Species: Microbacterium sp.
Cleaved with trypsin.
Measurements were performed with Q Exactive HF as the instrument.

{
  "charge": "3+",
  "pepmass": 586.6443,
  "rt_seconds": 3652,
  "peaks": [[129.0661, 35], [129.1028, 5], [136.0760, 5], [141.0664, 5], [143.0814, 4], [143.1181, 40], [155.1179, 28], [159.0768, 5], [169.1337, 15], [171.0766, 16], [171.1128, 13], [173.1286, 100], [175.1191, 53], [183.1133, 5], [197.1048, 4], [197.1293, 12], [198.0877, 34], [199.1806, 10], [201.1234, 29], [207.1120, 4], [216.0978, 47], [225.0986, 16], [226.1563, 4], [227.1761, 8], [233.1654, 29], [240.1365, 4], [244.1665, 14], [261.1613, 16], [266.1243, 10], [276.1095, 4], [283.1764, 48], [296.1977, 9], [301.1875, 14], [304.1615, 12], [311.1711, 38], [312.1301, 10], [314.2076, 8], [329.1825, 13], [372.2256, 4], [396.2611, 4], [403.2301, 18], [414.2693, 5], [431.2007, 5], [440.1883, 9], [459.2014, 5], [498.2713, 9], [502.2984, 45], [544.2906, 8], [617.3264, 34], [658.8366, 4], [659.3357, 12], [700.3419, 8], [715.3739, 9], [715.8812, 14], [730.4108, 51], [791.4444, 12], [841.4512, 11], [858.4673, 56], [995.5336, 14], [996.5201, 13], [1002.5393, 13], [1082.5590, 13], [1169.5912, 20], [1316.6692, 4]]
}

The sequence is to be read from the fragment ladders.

With a charge of 3+, the precursor at m/z 586.6443 amounts to 1756.911 Da as a neutral molecule.

y series (read from the C-terminus; start 19.018, water plus a proton):
y1 175.1191: +156.1013 = R
y2 304.1615: +129.0424 = E
y3 403.2301: +99.0686 = V
y4 502.2984: +99.0683 = V
y5 617.3264: +115.0280 = D
y6 730.4108: +113.0844 = L/I
y7 858.4673: +128.0565 = Q
y8 995.5336: +137.0663 = H
y9 1082.5590: +87.0254 = S
y10 1169.5912: +87.0322 = S
y11 1316.6692: +147.0780 = F
Between the last y ion and the whole peptide (MH+): 441.25 = residues not identified by this step

With a proton (1.007) as the starting point, the b ladder from the N-terminus reads:
b? 129.0661: +128.0588 = a gap that fits Q, or A + G (order open)
b? 216.0978: +87.0317 = S
b? 329.1825: +113.0847 = L/I

Between the cleavages of b 329.1825 and y 1316.6692, by the precursor mass: 113.07 = L/I

The steps fix [128.0588]SLLFSSHQLDVVER, where a mass stands for residues that they leave open. I and L are not distinguished.

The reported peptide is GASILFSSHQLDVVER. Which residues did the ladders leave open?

GA weighs 128.059, for the gap of 128.0588.
The whole peptide comes to 1756.911 Da, against 1756.911 measured.

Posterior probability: 99%
Matched peaks: 175.1191 = y1; 304.1615 = y2; 403.2301 = y3; 502.2984 = y4; 617.3264 = y5; 730.4108 = y6; 858.4673 = y7; 995.5336 = y8; 498.2713 = y8^2; 1082.5590 = y9; 1169.5912 = y10; 1316.6692 = y11; 658.8366 = y11^2; 715.3739 = y12^2; 129.0661 = b2; 216.0978 = b3; 329.1825 = b4; 198.0877 = b3-18; 311.1711 = b4-18; 301.1875 = a4; 141.0664 = AS-18 internal; 159.0768 = AS internal; 173.1286 = SI-28 internal; 183.1133 = SI-18 internal; 197.1048 = SH-28 internal; 199.1806 = IL-28 internal; 201.1234 = SI internal; 225.0986 = SH internal; 227.1761 = IL internal; 233.1654 = LF-28 internal; 261.1613 = LF internal; 266.1243 = HQ internal; 296.1977 = SIL-18 internal; 312.1301 = SSH internal; 314.2076 = SIL internal; 440.1883 = SSHQ internal; 459.2014 = FSSH internal; 715.8812 = y12^2 M+1